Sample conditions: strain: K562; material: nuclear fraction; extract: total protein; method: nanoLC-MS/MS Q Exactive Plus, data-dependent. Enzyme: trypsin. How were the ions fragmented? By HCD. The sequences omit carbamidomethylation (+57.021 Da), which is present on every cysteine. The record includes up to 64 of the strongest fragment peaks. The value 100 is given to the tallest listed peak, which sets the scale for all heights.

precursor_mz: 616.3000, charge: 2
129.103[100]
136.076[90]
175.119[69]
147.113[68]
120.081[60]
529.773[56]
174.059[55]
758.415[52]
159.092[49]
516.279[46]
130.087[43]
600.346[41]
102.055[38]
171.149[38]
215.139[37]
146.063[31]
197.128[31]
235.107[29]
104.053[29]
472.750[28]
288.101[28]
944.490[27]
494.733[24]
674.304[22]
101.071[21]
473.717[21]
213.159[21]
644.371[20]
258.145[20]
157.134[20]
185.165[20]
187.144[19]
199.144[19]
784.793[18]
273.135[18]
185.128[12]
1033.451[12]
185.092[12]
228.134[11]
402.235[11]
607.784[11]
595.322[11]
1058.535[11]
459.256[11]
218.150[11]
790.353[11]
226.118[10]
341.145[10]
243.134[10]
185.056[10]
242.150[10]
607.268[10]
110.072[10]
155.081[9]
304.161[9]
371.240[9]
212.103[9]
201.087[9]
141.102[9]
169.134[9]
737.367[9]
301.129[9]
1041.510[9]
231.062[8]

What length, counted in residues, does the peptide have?
It has 11 residues.

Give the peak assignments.
147.113 y1, 402.235 y4, 459.256 y5, 516.279 y6, 644.371 y7, 758.415 y8, 944.490 y9, 472.750 y9++, 1058.535 y10, 529.773 y10++, 174.059 b1, 288.101 b2, 129.103 y1-H2O, 130.087 y1-NH3, 1041.510 y10-NH3, 146.063 a1, 607.784 p-NH3++, 212.103 int GGP, 104.053 imm. M, 159.092 imm. W

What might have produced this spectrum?
(ac)-MNWNKGGPGTK (confident)

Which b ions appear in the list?
b1 and b2.